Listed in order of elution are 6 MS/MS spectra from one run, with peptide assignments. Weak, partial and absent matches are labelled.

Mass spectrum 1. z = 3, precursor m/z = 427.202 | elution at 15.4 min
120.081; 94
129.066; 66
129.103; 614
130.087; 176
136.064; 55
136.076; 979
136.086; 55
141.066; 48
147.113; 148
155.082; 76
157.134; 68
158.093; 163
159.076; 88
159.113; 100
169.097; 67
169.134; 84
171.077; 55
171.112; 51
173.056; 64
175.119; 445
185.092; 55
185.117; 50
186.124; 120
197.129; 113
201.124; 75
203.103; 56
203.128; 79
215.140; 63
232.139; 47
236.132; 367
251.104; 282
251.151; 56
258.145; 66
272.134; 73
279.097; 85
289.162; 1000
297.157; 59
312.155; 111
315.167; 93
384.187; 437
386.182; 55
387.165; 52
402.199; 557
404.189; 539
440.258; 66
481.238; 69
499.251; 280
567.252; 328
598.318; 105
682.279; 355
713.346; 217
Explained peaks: 175.12 [y1 +R] | 232.14 [y2 +G] | 289.16 [y3 +G] | 404.19 [y4 +D] | 567.25 [y5 +Y] | 682.28 [y6 +D] | 186.12 [b2 +KG] | 315.17 [b3 +E] | 402.20 [b4 +S] | 499.25 [b5 +P] | 598.32 [b6 +V] | 713.35 [b7 +D] | 158.09 [y1-NH3] | 272.13 [y3-NH3] | 386.18 [y4-H2O] | 387.17 [y4-NH3] | 169.10 [b2-NH3] | 297.16 [b3-H2O] | 384.19 [b4-H2O] | 481.24 [b5-H2O] | 169.13 [internal-PV-CO] | 173.06 [internal-DG] | 185.09 [internal-SP] | 197.13 [internal-PV] | 251.10 [internal-DY-CO] | 279.10 [internal-DY] | 312.16 [internal-PVD] | 136.08 [immonium Y]
Suggested sequence: KGESPVDYDGGR
Assignment confidence: very strong, 99%

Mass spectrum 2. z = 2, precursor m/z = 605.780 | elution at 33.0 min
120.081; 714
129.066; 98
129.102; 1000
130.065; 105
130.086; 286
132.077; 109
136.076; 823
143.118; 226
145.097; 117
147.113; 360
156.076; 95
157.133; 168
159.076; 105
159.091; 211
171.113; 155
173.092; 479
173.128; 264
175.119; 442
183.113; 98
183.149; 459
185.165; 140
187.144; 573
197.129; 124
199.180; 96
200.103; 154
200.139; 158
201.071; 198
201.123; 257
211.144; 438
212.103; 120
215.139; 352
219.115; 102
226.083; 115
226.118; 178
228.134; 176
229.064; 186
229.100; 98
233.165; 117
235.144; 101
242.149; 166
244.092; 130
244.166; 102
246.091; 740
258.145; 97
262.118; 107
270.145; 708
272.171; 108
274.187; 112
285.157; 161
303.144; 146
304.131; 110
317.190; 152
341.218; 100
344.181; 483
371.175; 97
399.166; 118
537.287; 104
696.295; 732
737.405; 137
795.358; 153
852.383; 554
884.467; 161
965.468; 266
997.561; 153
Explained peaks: 696.30 [y6] | 795.36 [y7 +V] | 852.38 [y8 +G] | 965.47 [y9 +L] | 246.09 [b2 +MN] | 229.06 [b2-NH3] | 399.17 [b4-NH3] | 228.13 [internal-VGA] | 285.16 [internal-NLG] | 136.08 [immonium Y]
Suggested sequence: MNLGVGAYRDD
Assignment confidence: strong, 85%

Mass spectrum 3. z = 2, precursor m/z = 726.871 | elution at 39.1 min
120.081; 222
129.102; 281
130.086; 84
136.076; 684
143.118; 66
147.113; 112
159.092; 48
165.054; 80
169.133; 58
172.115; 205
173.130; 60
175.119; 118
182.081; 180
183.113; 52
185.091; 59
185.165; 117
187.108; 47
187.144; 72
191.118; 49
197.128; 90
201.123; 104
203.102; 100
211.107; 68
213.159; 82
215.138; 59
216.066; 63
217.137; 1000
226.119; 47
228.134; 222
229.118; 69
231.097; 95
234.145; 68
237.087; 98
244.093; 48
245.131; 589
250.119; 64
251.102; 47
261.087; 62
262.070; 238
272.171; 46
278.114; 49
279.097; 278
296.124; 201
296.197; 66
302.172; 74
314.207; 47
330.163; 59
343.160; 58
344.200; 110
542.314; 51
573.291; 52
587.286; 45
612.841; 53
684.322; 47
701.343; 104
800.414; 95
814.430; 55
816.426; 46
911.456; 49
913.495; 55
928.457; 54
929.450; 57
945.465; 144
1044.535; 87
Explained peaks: 182.08 [y1 +Y] | 296.12 [y2 +N] | 245.13 [b2 +ML] | 344.20 [b3 +V] | 587.29 [b5 +QD] | 816.43 [b7 +KT] | 945.47 [b8 +E] | 1044.54 [b9 +V] | 278.11 [y2-H2O] | 279.10 [y2-NH3] | 217.14 [a2] | 185.17 [internal-LV-CO] | 201.12 [internal-EV-CO] | 203.10 [internal-TE-CO] | 211.11 [internal-EV-H2O] | 213.16 [internal-LV] | 228.13 [internal-VQ] | 229.12 [internal-EV] | 231.10 [internal-TE] | 244.09 [internal-QD] | 330.16 [internal-TEV] | 343.16 [internal-VQD] | 136.08 [immonium Y]
Suggested sequence: MLVQDKTEVLNY
Assignment confidence: very strong, 99%

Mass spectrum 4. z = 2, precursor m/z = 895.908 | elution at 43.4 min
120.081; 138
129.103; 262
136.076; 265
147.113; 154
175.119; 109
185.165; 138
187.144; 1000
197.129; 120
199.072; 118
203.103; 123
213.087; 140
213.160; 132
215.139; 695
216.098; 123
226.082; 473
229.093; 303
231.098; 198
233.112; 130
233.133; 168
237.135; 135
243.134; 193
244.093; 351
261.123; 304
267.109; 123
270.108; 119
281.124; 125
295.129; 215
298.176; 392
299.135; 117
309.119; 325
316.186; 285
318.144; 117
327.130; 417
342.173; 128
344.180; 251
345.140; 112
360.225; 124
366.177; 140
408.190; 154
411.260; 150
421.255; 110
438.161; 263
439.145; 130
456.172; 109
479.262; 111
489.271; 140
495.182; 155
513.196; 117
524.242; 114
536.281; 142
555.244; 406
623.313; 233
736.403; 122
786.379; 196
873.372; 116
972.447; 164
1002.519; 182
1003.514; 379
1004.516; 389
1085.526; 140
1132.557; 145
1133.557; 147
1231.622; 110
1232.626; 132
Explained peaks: 233.11 [y2 +VD] | 244.09 [b2 +EN] | 345.14 [b3 +T] | 226.08 [b2-H2O] | 327.13 [b3-H2O] | 456.17 [b4-H2O] | 513.20 [b5-H2O] | 216.10 [a2] | 136.08 [immonium Y]
Suggested sequence: ENTEGEYSGIEHVIVD
Assignment confidence: weak, 40%

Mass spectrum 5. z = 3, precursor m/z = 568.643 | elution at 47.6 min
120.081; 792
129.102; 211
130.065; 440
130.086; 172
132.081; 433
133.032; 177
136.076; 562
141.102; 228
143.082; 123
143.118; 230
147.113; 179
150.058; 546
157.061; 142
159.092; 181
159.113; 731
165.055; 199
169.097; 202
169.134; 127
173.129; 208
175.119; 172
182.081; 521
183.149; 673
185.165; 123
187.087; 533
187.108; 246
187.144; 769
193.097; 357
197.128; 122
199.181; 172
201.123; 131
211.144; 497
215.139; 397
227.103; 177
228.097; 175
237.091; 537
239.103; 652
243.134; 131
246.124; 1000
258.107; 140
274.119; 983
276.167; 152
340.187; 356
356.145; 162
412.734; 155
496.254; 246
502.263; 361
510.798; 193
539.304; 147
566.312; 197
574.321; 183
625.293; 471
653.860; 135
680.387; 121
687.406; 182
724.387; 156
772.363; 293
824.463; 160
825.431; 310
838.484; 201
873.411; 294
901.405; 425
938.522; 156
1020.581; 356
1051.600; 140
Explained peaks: 147.11 [y1 +K] | 574.32 [y5] | 687.41 [y6 +L] | 824.46 [y7 +H] | 412.73 [y7++] | 1020.58 [y9 +PV] | 510.80 [y9++] | 680.39 [y12++ +PLE] | 274.12 [b2 +SW] | 129.10 [y1-H2O] | 130.09 [y1-NH3] | 566.31 [y10-H2O++] | 246.12 [a2] | 340.19 [internal-PLE] | 159.09 [immonium W]
Suggested sequence: SWAPLEPVHLAENLK
Assignment confidence: very strong, 99%

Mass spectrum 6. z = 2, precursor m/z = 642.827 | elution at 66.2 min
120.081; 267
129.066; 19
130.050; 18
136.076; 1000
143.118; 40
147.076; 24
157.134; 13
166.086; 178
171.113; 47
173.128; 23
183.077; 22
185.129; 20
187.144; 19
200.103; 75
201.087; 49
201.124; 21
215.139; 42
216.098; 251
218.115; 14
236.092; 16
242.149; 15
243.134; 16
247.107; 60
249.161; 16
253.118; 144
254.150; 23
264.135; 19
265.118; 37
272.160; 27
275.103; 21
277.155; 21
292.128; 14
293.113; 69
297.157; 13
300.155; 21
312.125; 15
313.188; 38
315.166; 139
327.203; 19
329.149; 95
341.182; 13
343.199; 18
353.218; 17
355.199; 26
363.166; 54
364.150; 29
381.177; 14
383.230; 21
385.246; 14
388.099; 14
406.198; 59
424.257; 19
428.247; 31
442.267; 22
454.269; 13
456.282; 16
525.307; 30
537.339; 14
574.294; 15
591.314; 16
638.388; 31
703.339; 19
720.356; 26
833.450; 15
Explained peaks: 253.12 [y2 +YA] | 381.18 [y3 +Q] | 216.10 [b2 +TN] | 315.17 [b3 +V] | 428.25 [b4 +L] | 591.31 [b5 +Y] | 720.36 [b6 +E] | 363.17 [y3-H2O] | 364.15 [y3-NH3] | 297.16 [b3-H2O] | 157.13 [internal-LA-CO] | 185.13 [internal-LA] | 200.10 [internal-AQ] | 215.14 [internal-EL-CO] | 243.13 [internal-EL] | 249.16 [internal-LY-CO] | 264.14 [internal-QY-CO] | 265.12 [internal-YE-CO] | 275.10 [internal-YE-H2O] | 277.16 [internal-LY] | 292.13 [internal-QY] | 293.11 [internal-YE] | 313.19 [internal-LAQ] | 327.20 [internal-NVL] | 406.20 [internal-LYE] | 136.08 [immonium Y]
Suggested sequence: TNVLYELAQYA
Assignment confidence: very strong, 99%

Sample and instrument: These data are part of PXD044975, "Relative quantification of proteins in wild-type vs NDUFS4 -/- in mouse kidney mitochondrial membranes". Species of origin: Mus musculus. Experimental condition: material: kidney mitochondrial membranes; genotype: wild type; health: healthy; time: age 4-5 weeks. Cleaved with trypsin. Spectra from Q Exactive HF, fragmentation method HCD.